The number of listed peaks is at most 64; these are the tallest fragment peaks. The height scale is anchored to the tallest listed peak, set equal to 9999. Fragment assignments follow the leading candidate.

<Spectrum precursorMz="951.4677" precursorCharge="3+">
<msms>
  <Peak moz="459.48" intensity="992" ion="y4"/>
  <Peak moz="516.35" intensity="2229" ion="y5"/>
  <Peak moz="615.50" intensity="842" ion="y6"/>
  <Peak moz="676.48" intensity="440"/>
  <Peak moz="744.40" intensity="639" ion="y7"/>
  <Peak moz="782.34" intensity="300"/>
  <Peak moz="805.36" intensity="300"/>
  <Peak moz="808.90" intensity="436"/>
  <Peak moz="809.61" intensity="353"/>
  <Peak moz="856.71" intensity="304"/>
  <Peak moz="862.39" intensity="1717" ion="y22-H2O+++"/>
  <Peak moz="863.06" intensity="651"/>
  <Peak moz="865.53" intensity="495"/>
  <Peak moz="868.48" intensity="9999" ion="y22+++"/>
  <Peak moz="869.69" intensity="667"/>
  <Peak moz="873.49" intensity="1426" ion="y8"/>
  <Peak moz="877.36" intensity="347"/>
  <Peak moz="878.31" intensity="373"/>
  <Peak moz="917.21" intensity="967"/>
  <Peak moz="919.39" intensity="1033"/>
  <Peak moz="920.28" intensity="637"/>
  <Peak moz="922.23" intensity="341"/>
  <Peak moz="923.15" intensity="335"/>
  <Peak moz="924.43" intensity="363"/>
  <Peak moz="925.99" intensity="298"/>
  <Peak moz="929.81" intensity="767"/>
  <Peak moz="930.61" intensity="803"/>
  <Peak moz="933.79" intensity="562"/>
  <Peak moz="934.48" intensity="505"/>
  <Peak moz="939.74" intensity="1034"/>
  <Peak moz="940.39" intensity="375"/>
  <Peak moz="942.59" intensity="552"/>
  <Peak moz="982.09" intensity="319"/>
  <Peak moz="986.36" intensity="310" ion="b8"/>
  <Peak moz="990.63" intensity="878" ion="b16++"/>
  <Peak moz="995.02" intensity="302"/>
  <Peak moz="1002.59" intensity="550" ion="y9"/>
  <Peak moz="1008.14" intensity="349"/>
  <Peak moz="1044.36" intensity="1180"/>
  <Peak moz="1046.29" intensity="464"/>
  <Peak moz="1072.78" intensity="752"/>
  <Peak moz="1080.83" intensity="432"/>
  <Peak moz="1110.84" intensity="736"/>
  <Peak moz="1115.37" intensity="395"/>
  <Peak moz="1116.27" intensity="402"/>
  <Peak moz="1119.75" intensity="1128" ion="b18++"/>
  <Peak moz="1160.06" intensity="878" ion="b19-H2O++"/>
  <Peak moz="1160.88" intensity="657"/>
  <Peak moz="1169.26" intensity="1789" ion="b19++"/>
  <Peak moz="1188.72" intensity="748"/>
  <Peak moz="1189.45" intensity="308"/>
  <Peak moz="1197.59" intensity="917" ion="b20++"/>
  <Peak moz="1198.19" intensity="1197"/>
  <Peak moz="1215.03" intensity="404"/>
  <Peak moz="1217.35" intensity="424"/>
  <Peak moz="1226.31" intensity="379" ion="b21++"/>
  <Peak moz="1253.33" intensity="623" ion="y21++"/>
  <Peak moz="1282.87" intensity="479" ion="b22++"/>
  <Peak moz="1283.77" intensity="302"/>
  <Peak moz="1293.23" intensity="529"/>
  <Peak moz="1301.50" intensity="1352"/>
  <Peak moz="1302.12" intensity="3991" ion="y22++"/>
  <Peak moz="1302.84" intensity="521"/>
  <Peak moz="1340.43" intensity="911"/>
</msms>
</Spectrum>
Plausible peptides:
1. SYPTNEFFLHYPIQLEEEVGGINR - almost certain
Mods: none
Monoisotopic mass: 2851.3817 Da
Precursor error: -0.2 ppm
Intensity explained: 53%
Residues the ladder does not order: S1-Y2, T4-F8, L9-L15, N23-R24

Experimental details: Species listed for the study: Bathymodiolus thermophilus and Bathymodiolus azoricus. Sample details: material: gill tissue. Digestion of the proteins employed trypsin. The fragment scans are low resolution (about ±0.5 m/z).